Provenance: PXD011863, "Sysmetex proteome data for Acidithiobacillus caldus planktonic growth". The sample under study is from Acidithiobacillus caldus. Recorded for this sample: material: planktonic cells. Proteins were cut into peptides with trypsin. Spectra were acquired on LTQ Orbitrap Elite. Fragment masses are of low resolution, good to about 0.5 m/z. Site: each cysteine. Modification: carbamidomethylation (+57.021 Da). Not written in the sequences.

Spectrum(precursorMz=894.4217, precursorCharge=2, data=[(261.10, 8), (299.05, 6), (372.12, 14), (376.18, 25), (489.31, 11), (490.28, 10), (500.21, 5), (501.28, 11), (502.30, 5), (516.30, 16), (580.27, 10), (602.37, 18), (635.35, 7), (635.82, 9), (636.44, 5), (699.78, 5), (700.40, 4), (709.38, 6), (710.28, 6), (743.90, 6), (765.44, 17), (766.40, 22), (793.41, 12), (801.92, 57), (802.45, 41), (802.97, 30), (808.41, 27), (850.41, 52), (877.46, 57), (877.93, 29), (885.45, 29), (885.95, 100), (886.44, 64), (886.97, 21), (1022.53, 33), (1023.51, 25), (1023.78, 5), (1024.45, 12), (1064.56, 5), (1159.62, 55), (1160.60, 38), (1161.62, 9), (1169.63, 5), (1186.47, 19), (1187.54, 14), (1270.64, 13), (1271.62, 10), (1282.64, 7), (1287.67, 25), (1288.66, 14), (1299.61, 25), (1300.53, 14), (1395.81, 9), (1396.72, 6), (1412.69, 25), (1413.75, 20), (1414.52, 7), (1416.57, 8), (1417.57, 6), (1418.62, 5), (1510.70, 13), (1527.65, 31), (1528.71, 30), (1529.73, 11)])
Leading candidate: NAWEQHEQYLIDGGK [0.99]
Formula: C79H114N22O26 | Calculated monoisotopic mass: 1786.8275 Da | Mass error: +0.8 ppm | Explained intensity: 56% | Bond coverage: 10 of 14 | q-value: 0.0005 | Observed mass: 1786.829 Da
Ion assignments: 261.10 is y3; 372.12 is b3; 376.18 is y4; 489.31 is y5; 501.28 is b4; 580.27 is y10 2+; 602.37 is y6; 635.35 is y11-H2O 2+; 699.78 is y12-H2O 2+; 765.44 is y7; 766.40 is b6; 801.92 is y13 2+; 877.46 is b7-H2O; 885.45 is parent-H2O 2+; 1022.53 is y9; 1159.62 is y10; 1160.60 is y10 isotope; 1169.63 is b9-NH3; 1186.47 is b9; 1187.54 is b9 isotope; 1270.64 is y11-NH3; 1271.62 is y11-NH3 isotope; 1282.64 is b10-NH3; 1287.67 is y11; 1288.66 is y11 isotope; 1299.61 is b10; 1300.53 is b10 isotope; 1412.69 is b11; 1413.75 is b11 isotope; 1416.57 is y12; 1417.57 is y12 isotope; 1510.70 is b12-NH3; 1527.65 is b12; 1528.71 is b12 isotope